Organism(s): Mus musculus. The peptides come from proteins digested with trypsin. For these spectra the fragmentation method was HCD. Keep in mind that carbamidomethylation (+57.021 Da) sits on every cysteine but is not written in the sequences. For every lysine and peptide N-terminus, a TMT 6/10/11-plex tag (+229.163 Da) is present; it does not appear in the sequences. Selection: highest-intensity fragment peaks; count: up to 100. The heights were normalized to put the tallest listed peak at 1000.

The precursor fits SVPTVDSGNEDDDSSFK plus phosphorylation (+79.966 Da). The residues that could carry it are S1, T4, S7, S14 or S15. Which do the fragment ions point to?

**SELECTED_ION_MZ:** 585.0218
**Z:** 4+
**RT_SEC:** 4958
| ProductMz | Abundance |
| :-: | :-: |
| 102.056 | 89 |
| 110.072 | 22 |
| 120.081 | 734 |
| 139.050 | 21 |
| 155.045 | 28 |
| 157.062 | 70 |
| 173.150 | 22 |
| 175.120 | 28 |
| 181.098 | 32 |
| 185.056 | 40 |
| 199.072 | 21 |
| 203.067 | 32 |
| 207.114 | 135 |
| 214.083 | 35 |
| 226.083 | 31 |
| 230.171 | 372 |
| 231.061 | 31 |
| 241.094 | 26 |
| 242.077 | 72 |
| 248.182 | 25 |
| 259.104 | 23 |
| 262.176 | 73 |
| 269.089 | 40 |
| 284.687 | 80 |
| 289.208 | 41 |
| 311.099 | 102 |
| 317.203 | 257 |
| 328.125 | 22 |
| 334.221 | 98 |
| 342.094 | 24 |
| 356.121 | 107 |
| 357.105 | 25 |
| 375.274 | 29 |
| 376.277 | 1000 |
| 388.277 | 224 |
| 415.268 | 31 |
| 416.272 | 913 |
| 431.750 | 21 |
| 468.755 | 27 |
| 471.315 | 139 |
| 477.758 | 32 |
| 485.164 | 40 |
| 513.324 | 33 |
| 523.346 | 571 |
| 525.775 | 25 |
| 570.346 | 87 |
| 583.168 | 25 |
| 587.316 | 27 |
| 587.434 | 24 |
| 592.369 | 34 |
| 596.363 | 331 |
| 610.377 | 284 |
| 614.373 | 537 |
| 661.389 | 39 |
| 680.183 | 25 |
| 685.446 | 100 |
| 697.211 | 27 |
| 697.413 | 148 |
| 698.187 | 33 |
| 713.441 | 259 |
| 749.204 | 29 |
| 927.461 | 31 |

The site is S7, that is, SVPTVDS(+79.97)GNEDDDSSFK. Modification at S7 explains b4 at 614.373 and b5 at 713.441; modification at T4 does not. Placement on S7 fits b2 at 416.272, b4 at 614.373 and b5 at 713.441; placement on S1 does not. y4 at 697.413 and y6 at 927.461 can be matched with the modification on S7, but not with it on S14.

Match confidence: 99%
Peak identities: imm E 102.056 | imm F 120.081 | internal DS-H2O 185.056 | internal DS 203.067 | cleaved tag 230.171 | internal DD 231.061 | y2++ 262.176 | a1 289.208 | b1 317.203 | y1 376.277 | a2 388.277 | b2 416.272 | b3 513.324 | y2 523.346 | y3-H2O 592.369 | b4-H2O 596.363 | y3 610.377 | b4 614.373 | a5 685.446 | y4 697.413 | b5 713.441 | y6 927.461